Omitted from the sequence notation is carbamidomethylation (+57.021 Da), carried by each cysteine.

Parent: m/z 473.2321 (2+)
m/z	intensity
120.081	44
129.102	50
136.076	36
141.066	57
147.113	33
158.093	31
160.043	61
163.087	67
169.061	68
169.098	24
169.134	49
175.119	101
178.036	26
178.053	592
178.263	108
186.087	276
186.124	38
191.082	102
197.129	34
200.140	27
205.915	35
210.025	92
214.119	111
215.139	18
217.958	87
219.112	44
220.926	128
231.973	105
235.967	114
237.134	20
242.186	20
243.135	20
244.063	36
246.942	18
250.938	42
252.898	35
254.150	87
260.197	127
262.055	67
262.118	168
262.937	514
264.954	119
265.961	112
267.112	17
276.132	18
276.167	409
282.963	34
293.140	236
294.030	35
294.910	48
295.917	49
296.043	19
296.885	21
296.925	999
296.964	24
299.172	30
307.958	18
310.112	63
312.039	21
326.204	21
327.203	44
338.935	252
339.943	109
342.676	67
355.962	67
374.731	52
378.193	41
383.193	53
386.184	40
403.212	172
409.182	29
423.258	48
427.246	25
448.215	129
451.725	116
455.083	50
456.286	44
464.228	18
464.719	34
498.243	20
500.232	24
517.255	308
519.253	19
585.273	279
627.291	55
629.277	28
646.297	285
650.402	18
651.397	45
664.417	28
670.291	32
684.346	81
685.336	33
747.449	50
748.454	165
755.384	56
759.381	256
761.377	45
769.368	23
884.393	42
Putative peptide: [+43.0058]-FAVHGDTR [0.85] / something else [0.15]
Modified residues: carbamylation on the N-terminus
Molecular formula: C40H60N14O13
Explained intensity: 22%
Bonds covered: 6 of 7
Neutral mass: 944.450 Da
Residues the ladder does not order: G5-D6
Peak identities:
  175.119 y1 +R
  276.167 y2 +T
  448.215 y4 +GD
  585.273 y5 +H
  293.140 y5^2+
  684.346 y6 +V
  342.676 y6^2+
  755.384 y7 +A
  378.193 y7^2+
  191.082 b1 +[+43.0058]-F
  262.118 b2 +A
  498.243 b4 +VH
  670.291 b6 +GD
  158.093 y1-17
  163.087 a1
  464.228 p-18^2+
  464.719 p-17^2+
  310.112 int. HGD
  409.182 int. VHGD
  120.081 immonium F

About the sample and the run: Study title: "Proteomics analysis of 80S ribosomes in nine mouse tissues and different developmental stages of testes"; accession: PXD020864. The sample was prepared from Mus musculus. Protease for the digest: trypsin. Spectra were recorded on Orbitrap Fusion Lumos using HCD fragmentation.